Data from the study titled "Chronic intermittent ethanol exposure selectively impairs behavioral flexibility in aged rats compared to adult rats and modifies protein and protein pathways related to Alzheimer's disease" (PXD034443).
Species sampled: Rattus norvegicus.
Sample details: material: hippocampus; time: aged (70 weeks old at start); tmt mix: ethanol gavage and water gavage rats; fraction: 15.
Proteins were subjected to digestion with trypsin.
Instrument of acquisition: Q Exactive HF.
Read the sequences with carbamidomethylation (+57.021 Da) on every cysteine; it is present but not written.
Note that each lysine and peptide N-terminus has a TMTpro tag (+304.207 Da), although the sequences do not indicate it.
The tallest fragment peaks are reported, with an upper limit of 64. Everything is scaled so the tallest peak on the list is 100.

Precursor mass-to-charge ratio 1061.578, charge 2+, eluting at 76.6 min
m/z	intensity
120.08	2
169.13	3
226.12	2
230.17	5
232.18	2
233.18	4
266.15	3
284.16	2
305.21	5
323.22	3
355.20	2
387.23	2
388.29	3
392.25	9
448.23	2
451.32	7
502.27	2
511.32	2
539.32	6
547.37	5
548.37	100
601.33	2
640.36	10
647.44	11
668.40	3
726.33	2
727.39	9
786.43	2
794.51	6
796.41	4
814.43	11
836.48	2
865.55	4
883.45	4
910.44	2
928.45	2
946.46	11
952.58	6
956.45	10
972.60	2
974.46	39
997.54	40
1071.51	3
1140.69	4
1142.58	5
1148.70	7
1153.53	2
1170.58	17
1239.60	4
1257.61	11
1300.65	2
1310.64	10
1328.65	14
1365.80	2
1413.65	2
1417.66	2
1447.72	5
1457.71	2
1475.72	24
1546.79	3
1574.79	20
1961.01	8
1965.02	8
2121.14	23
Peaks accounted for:
ion	m/z
y1+	451.32
y2+	548.37
y3+	647.44
y4+	794.51
y5+	865.55
y6+	952.58
y8+	1148.70
b1+	392.25
b2+	539.32
b3+	640.36
b4+	727.39
b5+	814.43
b6+	974.46
b7+	1071.51
b8+	1170.58
b9+	1257.61
b10+	1328.65
b11+	1475.72
b12+	1574.79
b5-H2O+	796.41
b6-H2O+	956.45
b9-H2O+	1239.60
b10-H2O+	1310.64
b11-H2O+	1457.71
a2+	511.32
a5+	786.43
a6+	946.46
a8+	1142.58
a10+	1300.65
a11+	1447.72
a12+	1546.79
internal PVS-H2O	266.15
internal PVS	284.16
internal PVSA	355.20
internal PVSAF	502.27
internal PVSAFV	601.33
immonium F	120.08
intact tag	305.21
Peptide call: SFTSSCPVSAFVPK [very high]
Formula: C84[13C]14H154N18[15N]4O27S; Calculated monoisotopic mass: 2121.1426 Da; Organism: Rattus norvegicus